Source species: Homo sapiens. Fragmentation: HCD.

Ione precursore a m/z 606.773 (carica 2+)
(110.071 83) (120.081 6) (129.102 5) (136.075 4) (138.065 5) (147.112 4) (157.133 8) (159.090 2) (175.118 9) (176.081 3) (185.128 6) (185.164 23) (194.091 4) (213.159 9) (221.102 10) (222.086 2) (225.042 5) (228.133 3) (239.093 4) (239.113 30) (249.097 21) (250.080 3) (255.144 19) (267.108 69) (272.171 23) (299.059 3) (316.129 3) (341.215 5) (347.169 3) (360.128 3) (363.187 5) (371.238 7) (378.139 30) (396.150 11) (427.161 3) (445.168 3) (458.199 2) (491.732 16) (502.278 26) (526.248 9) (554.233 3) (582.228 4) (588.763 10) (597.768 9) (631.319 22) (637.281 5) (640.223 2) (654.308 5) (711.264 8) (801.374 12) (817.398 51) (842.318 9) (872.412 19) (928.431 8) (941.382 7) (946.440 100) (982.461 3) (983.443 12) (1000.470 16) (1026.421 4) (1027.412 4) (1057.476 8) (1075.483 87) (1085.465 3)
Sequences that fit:
1. HEEWEMVPR (99%)
Elemental formula: C53H77N15O16S; Calculated mass: 1211.5393 Da; Backbone bonds with an ion: 8 of 8; Organism: Homo sapiens; Observed mass: 1211.531 Da
Assignments: immonium H at 110.071, immonium W at 159.090, y1 at 175.118, a2 at 239.113, b2-H2O at 249.097, y2-NH3 at 255.144, b2 at 267.108, y2 at 272.171, internal-EW at 316.129, y3 at 371.238, b3-H2O at 378.139, b3 at 396.150, internal-EEW-H2O at 427.161, internal-EEW at 445.168, y4 at 502.278, a4 at 554.233, b4 at 582.228, precursor-H2O++ at 597.768, y5 at 631.319, b5 at 711.264, y6 at 817.398, y7-H2O at 928.431, b7 at 941.382, y7 at 946.440, y8-H2O at 1057.476, y8 at 1075.483